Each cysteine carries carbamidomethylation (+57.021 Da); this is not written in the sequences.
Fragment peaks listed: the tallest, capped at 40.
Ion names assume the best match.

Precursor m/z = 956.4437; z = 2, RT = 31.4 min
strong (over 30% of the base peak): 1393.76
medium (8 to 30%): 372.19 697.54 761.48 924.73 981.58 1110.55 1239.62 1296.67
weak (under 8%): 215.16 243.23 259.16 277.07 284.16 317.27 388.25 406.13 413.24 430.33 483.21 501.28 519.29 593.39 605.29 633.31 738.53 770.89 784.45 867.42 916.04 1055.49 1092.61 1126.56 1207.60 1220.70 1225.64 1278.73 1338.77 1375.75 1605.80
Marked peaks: 317.27 -> y3 +AAR | 430.33 -> y4 +L | 593.39 -> y5 +Y | 761.48 -> y7 +PA | 924.73 -> y8 +Y | 981.58 -> y9 +G | 1110.55 -> y10 +E | 1239.62 -> y11 +E | 1296.67 -> y12 +G | 1393.76 -> y13 +P | 697.54 -> y13^2 | 243.23 -> b2 +LE | 372.19 -> b3 +E | 519.29 -> b4 +M(ox) | 413.24 -> y4-NH3 | 1092.61 -> y10-H2O | 1278.73 -> y12-H2O | 1375.75 -> y13-H2O | 501.28 -> b4-H2O | 784.45 -> b7-H2O | 215.16 -> a2
Assignment: LEEM(ox)PGEEGYPAYLAAR (secure)
PTMs: oxidation on M4
Chemical formula: C84H126N20O29S
Mass error: +0.4 ppm
Backbone bonds with an ion: 12 of 16
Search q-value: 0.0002
Precursor neutral mass: 1910.873 Da
Order taken from the database: L1-E2, P11-A12, A15-R17

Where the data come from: Recorded for this sample: run type: fraction series; organism: Candidatus Nanohaloarchaeum antarcticus with Halorubrum lacusprofundi (enrichment co-culture); material: cells (whole cell protein extract); extract: SDS-PAGE gel slice, in-gel trypsin digest; fraction: gel slice 95-175 kDa. Digestion protease: trypsin. MS/MS acquired on Orbitrap Fusion Lumos. Fragment masses are of low resolution, good to about 0.5 m/z.